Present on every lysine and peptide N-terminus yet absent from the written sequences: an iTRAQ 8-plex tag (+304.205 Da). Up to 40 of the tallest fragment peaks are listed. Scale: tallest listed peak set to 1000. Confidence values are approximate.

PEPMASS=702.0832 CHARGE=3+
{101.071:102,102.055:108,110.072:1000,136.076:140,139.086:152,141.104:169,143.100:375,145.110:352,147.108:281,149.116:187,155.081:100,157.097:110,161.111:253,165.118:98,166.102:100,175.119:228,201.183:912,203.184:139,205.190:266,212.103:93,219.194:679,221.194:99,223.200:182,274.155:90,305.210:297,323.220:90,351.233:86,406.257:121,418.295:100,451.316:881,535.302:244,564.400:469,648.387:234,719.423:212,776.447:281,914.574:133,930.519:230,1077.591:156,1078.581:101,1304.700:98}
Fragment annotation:
y1 451.316
y2 564.400
y3(2+) 351.233
y5 914.574
b1 406.257
b2 535.302
b3 648.387
b4 719.423
b5 776.447
b7 930.519
b8 1077.591
b10 1304.700
internal-GP 155.081
internal-GPG 212.103
imm E 102.055
imm H 110.072
intact tag 305.210
Candidate peptides:
1. TEIAGPGFINVHLK - 99%
Intensity explained: 48%
Bond coverage: 12 of 13
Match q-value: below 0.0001
Organism: Acanthochromis polyacanthus
Observed mass: 2103.228 Da
Residues whose order the peaks leave open: P6-G7

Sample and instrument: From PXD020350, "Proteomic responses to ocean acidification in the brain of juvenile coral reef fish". Sample from Acanthochromis polyacanthus. Sample details: material: whole brain; time: juvenile, 5 weeks old; extract: protein, tryptic peptides, SCX fractionated; mixed channels: control and elevated CO2 (short-term, long-term, inter-generational) for sensitive and tolerant parental phenotypes. Enzyme: trypsin. Acquisition was done on Q Exactive HF.